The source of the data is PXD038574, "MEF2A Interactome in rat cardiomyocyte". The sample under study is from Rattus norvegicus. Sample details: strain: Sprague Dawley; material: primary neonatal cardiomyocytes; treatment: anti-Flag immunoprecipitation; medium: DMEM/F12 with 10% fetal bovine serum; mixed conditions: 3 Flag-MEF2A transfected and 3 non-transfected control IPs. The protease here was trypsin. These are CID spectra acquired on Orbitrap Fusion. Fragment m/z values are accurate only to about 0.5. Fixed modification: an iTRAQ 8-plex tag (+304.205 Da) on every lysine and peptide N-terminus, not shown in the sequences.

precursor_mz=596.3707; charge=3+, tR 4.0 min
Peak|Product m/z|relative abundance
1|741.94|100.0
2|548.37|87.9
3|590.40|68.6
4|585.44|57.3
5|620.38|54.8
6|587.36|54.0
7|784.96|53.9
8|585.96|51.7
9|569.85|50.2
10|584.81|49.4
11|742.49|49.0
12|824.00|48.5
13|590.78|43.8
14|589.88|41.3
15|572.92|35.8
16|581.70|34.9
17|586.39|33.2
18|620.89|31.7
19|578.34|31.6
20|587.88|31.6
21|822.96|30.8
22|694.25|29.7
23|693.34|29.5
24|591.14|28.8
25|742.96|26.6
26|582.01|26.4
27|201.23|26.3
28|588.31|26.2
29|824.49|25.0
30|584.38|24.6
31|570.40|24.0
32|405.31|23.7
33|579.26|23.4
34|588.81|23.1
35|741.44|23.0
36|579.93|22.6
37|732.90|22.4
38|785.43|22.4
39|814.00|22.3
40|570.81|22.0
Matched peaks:
mz,ion
548.37,y2 +PK
569.85,b6^2
620.38,b7^2 +T
590.40,precursor-H2O^3
Plausible peptides:
1. KATGTATPK, fairly high, 85%
Modifications: only the fixed ones
Molecular formula: C58[13C]21H139N20[15N]3O22
Theoretical neutral mass: 1786.1081 Da
Precursor mass error: -9.9 ppm
Taxon: Rattus norvegicus